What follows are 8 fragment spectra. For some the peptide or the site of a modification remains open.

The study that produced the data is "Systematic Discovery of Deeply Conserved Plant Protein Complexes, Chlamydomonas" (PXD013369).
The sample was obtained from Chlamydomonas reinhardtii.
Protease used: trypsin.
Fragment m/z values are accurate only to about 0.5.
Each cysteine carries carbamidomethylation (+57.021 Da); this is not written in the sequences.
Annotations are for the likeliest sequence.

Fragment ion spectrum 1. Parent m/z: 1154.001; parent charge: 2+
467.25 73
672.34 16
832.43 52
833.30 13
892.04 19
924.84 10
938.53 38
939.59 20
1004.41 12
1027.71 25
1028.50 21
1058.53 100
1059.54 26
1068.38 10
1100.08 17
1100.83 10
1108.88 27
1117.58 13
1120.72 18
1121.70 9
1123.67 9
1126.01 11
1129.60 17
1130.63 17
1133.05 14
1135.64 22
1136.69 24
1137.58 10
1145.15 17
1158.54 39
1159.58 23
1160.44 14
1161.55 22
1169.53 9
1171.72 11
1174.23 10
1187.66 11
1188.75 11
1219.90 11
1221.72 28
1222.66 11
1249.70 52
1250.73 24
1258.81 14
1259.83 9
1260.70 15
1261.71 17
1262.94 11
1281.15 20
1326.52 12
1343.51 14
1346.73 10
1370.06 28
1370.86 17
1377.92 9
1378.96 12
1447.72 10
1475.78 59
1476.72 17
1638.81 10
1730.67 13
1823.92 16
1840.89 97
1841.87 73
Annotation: y3 +YER = 467.25 | y6 +YSD = 832.43 | y8 +PE = 1058.53 | y9 +E = 1187.66 | y10++ +R = 672.34 | b9 = 1120.72 | b10 +E = 1249.70 | b11 +P = 1346.73 | b12 +E = 1475.78 | b13 +Y = 1638.81 | b15 +SD = 1840.89 | y9-H2O = 1169.53 | b15-NH3 = 1823.92 | a12 = 1447.72 | precursor-H2O++ = 1145.15 | y6 iso1 = 833.30 | y8 iso1 = 1059.54 | b9 iso1 = 1121.70 | b10 iso1 = 1250.73 | b12 iso1 = 1476.72 | b15 iso1 = 1841.87
Top candidate: IYANVCNEREPEYSDYER 0.90
Modified residues: only the fixed ones

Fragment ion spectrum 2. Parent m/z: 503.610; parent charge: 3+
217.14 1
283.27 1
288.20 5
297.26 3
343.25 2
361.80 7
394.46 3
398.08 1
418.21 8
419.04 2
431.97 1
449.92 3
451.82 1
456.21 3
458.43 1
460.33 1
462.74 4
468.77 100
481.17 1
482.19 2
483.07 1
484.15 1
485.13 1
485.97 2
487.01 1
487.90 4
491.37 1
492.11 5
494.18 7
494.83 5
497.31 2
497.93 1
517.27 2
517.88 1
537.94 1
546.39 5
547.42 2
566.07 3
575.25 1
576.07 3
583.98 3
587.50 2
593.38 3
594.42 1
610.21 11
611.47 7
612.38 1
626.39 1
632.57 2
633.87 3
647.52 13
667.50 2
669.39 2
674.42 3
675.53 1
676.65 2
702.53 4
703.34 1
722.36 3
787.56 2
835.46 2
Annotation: -
Top candidate: none found

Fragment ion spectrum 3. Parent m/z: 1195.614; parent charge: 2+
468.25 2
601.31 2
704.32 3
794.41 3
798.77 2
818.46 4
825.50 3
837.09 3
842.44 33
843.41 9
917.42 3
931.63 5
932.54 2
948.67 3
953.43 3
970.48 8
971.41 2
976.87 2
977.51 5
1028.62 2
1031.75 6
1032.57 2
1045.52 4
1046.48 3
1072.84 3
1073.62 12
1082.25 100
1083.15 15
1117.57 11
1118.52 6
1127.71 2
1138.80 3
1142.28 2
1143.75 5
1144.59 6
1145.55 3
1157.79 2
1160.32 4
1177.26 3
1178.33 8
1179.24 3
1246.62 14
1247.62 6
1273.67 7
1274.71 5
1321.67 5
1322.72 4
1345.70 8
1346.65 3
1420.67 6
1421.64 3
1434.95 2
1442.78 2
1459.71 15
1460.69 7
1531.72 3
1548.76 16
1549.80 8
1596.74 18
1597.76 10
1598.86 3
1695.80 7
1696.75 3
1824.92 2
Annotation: y6 = 601.31 | y9 +PGS = 842.44 | y10 +Q = 970.48 | y11 +F = 1117.57 | y12 +E = 1246.62 | y13 +V = 1345.70 | y14 +N = 1459.71 | y15 +H = 1596.74 | y16 +V = 1695.80 | y17 +E = 1824.92 | y21++ = 1082.25 | b8 = 794.41 | b9 +H = 931.63 | b10 +N = 1045.52 | b11 +V = 1144.59 | b12 +E = 1273.67 | b13 +F = 1420.67 | b14 +Q = 1548.76 | y9-NH3 = 825.50 | y10-NH3 = 953.43 | y14-NH3 = 1442.78 | b10-NH3 = 1028.62 | b11-NH3 = 1127.71 | b14-NH3 = 1531.72 | y9 iso1 = 843.41 | b9 iso1 = 932.54 | y10 iso1 = 971.41 | y11 iso1 = 1118.52 | b11 iso1 = 1145.55 | y12 iso1 = 1247.62 | b12 iso1 = 1274.71 | y13 iso1 = 1346.65 | b13 iso1 = 1421.64 | y14 iso1 = 1460.69 | b14 iso1 = 1549.80 | y15 iso1 = 1597.76 | y16 iso1 = 1696.75
Top candidate: NIPLGAEVHNVEFQPGSGGQLAR 0.99
Modified residues: none

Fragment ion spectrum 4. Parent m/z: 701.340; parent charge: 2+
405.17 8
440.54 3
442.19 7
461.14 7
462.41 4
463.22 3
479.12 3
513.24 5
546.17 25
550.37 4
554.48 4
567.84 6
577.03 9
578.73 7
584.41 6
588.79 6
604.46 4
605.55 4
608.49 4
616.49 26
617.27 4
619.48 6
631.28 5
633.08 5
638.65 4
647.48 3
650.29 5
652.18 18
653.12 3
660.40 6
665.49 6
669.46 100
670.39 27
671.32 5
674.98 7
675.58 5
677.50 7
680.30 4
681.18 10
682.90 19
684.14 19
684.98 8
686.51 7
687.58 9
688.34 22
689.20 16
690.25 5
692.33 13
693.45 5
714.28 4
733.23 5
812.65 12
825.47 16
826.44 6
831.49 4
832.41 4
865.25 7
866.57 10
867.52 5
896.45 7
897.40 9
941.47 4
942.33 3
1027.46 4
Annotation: y4 = 461.14 | y6 +AV = 631.28 | y7 +G = 688.34 | y8 +H = 825.47 | y9 +A = 896.45 | y10 +M = 1027.46 | y12++ +GM(+15.99) = 616.49 | y13++ +A = 652.18 | b6 = 577.03 | b7 +H = 714.28 | b10 +GAV = 941.47 | precursor-H2O++ = 692.33 | y8 iso1 = 826.44
Top candidate: VAGM(+15.99)MAHGAVGQTR 0.80; alternatively VAGMM(+15.99)AHGAVGQTR 0.20

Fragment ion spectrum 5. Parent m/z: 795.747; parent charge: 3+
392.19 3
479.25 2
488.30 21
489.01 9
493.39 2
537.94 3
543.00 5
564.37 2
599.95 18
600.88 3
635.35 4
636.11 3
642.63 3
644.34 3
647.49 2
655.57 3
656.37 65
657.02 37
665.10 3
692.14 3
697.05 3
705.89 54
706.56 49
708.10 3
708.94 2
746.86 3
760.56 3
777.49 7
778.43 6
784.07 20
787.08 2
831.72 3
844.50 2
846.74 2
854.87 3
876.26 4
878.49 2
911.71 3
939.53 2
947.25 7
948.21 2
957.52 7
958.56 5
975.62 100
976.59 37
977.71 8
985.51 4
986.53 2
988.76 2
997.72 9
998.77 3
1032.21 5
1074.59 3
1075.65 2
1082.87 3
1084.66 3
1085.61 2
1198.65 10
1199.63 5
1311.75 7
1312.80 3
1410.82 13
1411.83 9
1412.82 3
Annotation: y4 = 392.19 | y5 +T = 493.39 | y6 +A = 564.37 | y7 +A = 635.35 | y9 +AA = 777.49 | y10 +T = 878.49 | y11 +P = 975.62 | y11++ = 488.30 | y12 +V = 1074.59 | y12++ = 537.94 | b11 = 985.51 | b12 +V = 1084.66 | b13 +N = 1198.65 | b13++ = 599.95 | b14 +L = 1311.75 | b14++ = 656.37 | b15 +V = 1410.82 | b15++ = 705.89 | b20++ = 911.71 | b21++ +A = 947.25 | b22++ +T = 997.72 | y9-NH3 = 760.56 | b14-H2O++ = 647.49 | b15-H2O++ = 697.05 | b23-H2O++ = 1032.21 | y11 iso1 = 976.59 | b11 iso1 = 986.53 | y12 iso1 = 1075.65 | b12 iso1 = 1085.61 | b13 iso1 = 1199.63 | b14 iso1 = 1312.80 | b15 iso1 = 1411.83
Top candidate: SVGAAGGQEDIVNLVPTAAAATSTGK 0.90
Modified residues: none

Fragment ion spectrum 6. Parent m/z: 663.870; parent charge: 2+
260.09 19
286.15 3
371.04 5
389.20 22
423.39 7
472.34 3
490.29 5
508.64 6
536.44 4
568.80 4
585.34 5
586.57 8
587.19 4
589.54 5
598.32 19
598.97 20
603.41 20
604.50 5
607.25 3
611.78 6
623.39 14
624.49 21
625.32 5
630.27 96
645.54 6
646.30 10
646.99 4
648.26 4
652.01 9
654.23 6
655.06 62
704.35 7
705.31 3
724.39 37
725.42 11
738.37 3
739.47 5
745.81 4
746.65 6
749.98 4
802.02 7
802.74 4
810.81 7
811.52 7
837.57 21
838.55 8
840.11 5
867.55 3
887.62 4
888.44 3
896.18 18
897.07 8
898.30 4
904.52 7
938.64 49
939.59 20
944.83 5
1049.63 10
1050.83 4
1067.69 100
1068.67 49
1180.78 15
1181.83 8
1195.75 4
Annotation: y3 +YIK = 423.39 | y4 +L = 536.44 | y5 +S = 623.39 | y6 +T = 724.39 | y7 +L = 837.57 | y8 +T = 938.64 | y9 +E = 1067.69 | y10 +K = 1195.75 | y10++ = 598.32 | b3 +MKE = 389.20 | b4 +T = 490.29 | b5 +L = 603.41 | b6 +T = 704.35 | b8 +SL = 904.52 | b10 +YI = 1180.78 | b4-H2O = 472.34 | b5-H2O = 585.34 | b8-NH3 = 887.62 | b2 or y2 = 260.09 | b9-H2O or y9-H2O = 1049.63 | precursor-H2O++ = 655.06 | b5 iso1 = 604.50 | b6 iso1 = 705.31 | y6 iso1 = 725.42 | y7 iso1 = 838.55 | y8 iso1 = 939.59 | y9 iso1 = 1068.67 | b10 iso1 = 1181.83
Top candidate: MKETLTSLYIK 0.99
Modified residues: none

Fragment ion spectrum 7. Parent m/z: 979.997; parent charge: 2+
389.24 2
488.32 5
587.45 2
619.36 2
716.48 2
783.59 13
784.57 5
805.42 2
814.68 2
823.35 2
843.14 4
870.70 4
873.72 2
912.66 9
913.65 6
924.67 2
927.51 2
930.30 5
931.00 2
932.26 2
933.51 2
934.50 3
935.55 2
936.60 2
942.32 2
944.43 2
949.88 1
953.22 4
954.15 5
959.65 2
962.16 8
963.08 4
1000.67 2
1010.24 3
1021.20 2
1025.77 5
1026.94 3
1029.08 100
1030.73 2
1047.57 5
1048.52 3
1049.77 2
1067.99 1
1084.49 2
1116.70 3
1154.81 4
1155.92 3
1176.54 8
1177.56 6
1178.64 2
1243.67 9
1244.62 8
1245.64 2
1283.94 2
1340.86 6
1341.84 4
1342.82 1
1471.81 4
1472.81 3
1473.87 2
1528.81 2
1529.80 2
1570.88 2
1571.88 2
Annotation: y7 = 783.59 | y8 +E = 912.66 | y9 +L = 1025.77 | y10 +E = 1154.81 | y12 +GE = 1340.86 | b5 = 488.32 | b6 +M = 619.36 | b8 +GE = 805.42 | b9 +E = 934.50 | b10 +L = 1047.57 | b11 +E = 1176.54 | b15 = 1570.88 | y7 iso1 = 784.57 | y8 iso1 = 913.65 | b9 iso1 = 935.55 | y9 iso1 = 1026.94 | b10 iso1 = 1048.52 | y10 iso1 = 1155.92 | b11 iso1 = 1177.56 | y12 iso1 = 1341.84 | b15 iso1 = 1571.88
Top candidate: ADVMAMGEELEPVVVLTR 0.99
Modified residues: none

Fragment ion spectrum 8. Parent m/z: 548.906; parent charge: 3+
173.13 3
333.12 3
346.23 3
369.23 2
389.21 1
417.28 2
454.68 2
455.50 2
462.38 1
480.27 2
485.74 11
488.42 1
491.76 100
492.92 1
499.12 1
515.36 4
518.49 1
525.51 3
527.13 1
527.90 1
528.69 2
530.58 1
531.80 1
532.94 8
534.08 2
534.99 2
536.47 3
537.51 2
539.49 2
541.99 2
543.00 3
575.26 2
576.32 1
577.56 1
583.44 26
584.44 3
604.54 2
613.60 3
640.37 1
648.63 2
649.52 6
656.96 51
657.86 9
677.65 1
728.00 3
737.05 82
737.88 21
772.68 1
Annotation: y9++ = 532.94 | y10++ +T = 583.44 | y11++ +F = 656.96 | y12++ +C = 737.05 | y12+++ = 491.76 | y13+++ +A = 515.36 | b2 +TA = 173.13 | b3 +C = 333.12 | b4 +F = 480.27 | y12-H2O+++ = 485.74 | precursor-H2O+++ = 543.00
Top candidate: TACFTRPTCGACSR 0.99
Modified residues: only the fixed ones